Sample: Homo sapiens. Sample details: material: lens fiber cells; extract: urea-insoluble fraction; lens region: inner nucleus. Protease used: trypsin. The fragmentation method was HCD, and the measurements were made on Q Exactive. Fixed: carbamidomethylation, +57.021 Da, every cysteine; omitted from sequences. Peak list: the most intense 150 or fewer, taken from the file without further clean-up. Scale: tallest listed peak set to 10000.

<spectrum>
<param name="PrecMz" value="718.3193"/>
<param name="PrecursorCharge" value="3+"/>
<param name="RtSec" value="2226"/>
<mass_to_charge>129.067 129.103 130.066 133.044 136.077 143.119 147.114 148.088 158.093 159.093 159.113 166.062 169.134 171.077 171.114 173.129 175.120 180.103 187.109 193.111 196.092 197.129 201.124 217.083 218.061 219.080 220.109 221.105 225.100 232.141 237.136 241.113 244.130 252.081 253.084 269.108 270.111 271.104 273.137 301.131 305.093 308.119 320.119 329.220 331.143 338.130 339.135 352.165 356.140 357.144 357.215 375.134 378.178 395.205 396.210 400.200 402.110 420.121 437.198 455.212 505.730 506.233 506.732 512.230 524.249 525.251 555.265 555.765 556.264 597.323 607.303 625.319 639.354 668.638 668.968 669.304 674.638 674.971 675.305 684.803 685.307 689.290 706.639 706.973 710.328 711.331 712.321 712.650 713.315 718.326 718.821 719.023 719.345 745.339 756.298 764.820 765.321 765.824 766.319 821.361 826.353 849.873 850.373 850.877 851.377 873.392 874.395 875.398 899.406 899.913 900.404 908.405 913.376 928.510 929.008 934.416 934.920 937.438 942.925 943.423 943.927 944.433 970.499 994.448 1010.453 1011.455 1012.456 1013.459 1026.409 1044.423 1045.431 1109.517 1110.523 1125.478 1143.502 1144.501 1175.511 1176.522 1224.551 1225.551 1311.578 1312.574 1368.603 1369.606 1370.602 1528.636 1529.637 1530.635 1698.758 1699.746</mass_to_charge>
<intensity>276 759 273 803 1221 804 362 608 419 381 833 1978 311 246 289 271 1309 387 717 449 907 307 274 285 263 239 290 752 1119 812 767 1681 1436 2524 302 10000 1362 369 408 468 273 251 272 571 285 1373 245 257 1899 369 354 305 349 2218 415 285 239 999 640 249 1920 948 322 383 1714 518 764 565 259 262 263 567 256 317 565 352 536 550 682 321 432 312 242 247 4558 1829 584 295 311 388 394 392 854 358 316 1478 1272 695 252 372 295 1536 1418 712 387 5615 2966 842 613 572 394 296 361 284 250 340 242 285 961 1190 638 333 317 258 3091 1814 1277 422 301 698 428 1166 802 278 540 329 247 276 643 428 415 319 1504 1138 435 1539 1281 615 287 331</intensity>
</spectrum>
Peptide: MHSVGICGSDVHYWEYGR (0.99)
Calculated mass: 2151.9255 Da | From protein: Sorbitol dehydrogenase (SORD, Q00796) | Residues whose order the peaks leave open: none
Annotated peaks:
| m/z | ion |
|---|---|
| 175.120 | y1 |
| 232.141 | y2 |
| 395.205 | y3 |
| 524.249 | y4 |
| 710.328 | y5 |
| 873.392 | y6 |
| 437.198 | y6++ |
| 1010.453 | y7 |
| 505.730 | y7++ |
| 1109.517 | y8 |
| 555.265 | y8++ |
| 1224.551 | y9 |
| 1311.578 | y10 |
| 1368.603 | y11 |
| 684.803 | y11++ |
| 1528.636 | y12 |
| 764.820 | y12++ |
| 821.361 | y13++ |
| 849.873 | y14++ |
| 899.406 | y15++ |
| 942.925 | y16++ |
| 674.638 | y17+++ |
| 269.108 | b2 |
| 356.140 | b3 |
| 455.212 | b4 |
| 512.230 | b5 |
| 625.319 | b6 |
| 1044.423 | b10 |
| 1143.502 | b11 |
| 158.093 | y1-NH3 |
| 378.178 | y3-NH3 |
| 934.416 | y16-NH3++ |
| 338.130 | b3-H2O |
| 607.303 | b6-H2O |
| 1026.409 | b10-H2O |
| 1125.478 | b11-H2O |
| 713.315 | b13-H2O++ |
| 241.113 | a2 |
| 597.323 | a6 |
| 712.321 | prec-H2O+++ |
| 143.119 | internal GI-CO |
| 159.113 | internal SV-CO |
| 171.114 | internal GI |
| 187.109 | internal SV |
| 218.061 | internal CG |
| 225.100 | internal HS |
| 237.136 | internal VH |
| 244.130 | internal SVG |
| 273.137 | internal HY-CO |
| 301.131 | internal HY |
| 305.093 | internal CGS |
| 331.143 | internal GIC |
| 352.165 | internal DVH |
| 357.215 | internal SVGI |
| 400.200 | internal VHY |
| 420.121 | internal CGSD |
| 133.044 | immonium C(cam) |
| 136.077 | immonium Y |
| 159.093 | immonium W |
| 270.111 | b2 13C |
| 339.135 | b3-H2O 13C |
| 357.144 | b3 13C |
| 396.210 | y3 13C |
| 506.233 | y7++ 13C |
| 506.732 | y7++ 13C2 |
| 525.251 | y4 13C |
| 555.765 | y8++ 13C |
| 556.264 | y8++ 13C2 |
| 674.971 | y17+++ 13C |
| 675.305 | y17+++ 13C2 |
| 685.307 | y11++ 13C |
| 711.331 | y5 13C |
| 712.650 | prec-H2O+++ 13C |
| 765.321 | y12++ 13C |
| 765.824 | y12++ 13C2 |
| 766.319 | y12++ 13C3 |
| 850.373 | y14++ 13C |
| 850.877 | y14++ 13C2 |
| 851.377 | y14++ 13C3 |
| 874.395 | y6 13C |
| 875.398 | y6 13C2 |
| 899.913 | y15++ 13C |
| 934.920 | y16-NH3++ 13C |
| 943.423 | y16++ 13C |
| 943.927 | y16++ 13C2 |
| 944.433 | y16++ 13C3 |
| 1011.455 | y7 13C |
| 1012.456 | y7 13C2 |
| 1013.459 | y7 13C3 |
| 1045.431 | b10 13C |
| 1110.523 | y8 13C |
| 1144.501 | b11 13C |
| 1225.551 | y9 13C |
| 1312.574 | y10 13C |
| 1369.606 | y11 13C |
| 1370.602 | y11 13C2 |
| 1529.637 | y12 13C |
| 1530.635 | y12 13C2 |